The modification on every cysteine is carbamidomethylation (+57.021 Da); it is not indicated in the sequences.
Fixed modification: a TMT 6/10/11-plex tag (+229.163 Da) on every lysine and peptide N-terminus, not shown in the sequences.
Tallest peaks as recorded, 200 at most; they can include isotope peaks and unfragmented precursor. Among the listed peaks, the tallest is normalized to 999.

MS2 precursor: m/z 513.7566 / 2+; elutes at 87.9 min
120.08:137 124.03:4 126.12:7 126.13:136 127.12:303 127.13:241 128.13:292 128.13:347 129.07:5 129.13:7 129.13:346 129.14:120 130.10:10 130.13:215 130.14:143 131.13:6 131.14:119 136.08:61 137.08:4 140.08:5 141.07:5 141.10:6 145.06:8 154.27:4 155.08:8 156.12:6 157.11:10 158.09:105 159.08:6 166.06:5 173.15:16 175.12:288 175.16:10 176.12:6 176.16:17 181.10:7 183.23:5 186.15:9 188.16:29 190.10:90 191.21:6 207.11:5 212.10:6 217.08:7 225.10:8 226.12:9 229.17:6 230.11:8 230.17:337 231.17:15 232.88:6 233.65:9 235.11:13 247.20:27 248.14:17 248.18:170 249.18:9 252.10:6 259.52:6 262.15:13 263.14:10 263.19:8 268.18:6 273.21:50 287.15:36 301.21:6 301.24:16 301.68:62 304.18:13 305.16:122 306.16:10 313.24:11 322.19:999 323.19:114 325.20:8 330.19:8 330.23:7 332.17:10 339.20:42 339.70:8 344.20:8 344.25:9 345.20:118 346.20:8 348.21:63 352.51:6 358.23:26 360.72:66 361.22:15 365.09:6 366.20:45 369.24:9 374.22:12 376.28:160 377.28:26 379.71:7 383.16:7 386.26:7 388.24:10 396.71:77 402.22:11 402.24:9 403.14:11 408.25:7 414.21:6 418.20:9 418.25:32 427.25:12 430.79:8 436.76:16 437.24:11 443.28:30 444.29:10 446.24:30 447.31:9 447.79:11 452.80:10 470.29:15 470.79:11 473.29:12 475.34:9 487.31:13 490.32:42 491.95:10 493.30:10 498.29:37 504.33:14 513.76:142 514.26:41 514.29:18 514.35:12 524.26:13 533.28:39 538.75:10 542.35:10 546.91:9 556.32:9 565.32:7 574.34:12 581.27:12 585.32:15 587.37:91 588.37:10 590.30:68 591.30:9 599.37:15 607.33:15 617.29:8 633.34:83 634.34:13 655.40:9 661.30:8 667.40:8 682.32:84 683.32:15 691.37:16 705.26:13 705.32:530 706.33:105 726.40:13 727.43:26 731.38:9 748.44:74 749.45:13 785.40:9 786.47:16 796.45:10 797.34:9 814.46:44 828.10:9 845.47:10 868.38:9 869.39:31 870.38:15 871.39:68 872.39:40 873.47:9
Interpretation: DTSGDFR (98%)
Chemical formula: C40[13C]4H68N11[15N]O16 | Theoretical neutral mass: 1025.4981 Da | Error: +0.6 ppm | Explained intensity: 68% | Bond coverage: 6 of 6 | Neutral mass: 1025.499 Da | Termini: one end was not made by the enzyme | Order taken from the database: none
Fragment matches: 175.12 y_1 +R | 322.19 y_2 +F | 581.27 y_5 +SGD | 682.32 y_6 +T | 345.20 b_1 +D | 446.24 b_2 +T | 533.28 b_3 +S | 590.30 b_4 +G | 705.32 b_5 +D | 157.11 y_1-H2O | 158.09 y_1-NH3 | 304.18 y_2-H2O | 305.16 y_2-NH3 | 418.25 a_2 | 513.76 parent++ | 145.06 int. SG | 120.08 Imm-F | 230.17 tag ion | 126.12 reporter | 126.13 reporter | 127.12 reporter | 127.13 reporter | 128.13 reporter | 128.13 reporter | 129.13 reporter | 129.13 reporter | 129.14 reporter | 130.13 reporter | 130.14 reporter | 131.13 reporter | 131.14 reporter | 176.12 y_1 13C | 231.17 tag ion 13C | 306.16 y_2-NH3 13C | 323.19 y_2 13C | 346.20 b_1 13C | 514.26 parent++ 13C | 591.30 b_4 13C | 683.32 y_6 13C | 706.33 b_5 13C

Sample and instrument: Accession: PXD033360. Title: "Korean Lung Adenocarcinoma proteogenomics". Derived from Homo sapiens. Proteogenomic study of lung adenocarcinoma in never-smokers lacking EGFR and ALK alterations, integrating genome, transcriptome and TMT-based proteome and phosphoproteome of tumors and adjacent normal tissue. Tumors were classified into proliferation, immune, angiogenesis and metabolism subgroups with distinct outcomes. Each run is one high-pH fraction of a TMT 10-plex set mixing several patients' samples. Experimental condition: material: lung tissue; clinical group: never-smoker lung adenocarcinoma without EGFR or ALK alteration; extract: tryptic peptides, high-pH reversed-phase fraction, global proteome; fraction: 9. Proteins were proteolysed with trypsin. Tandem mass spectra were obtained on Q Exactive by means of HCD fragmentation.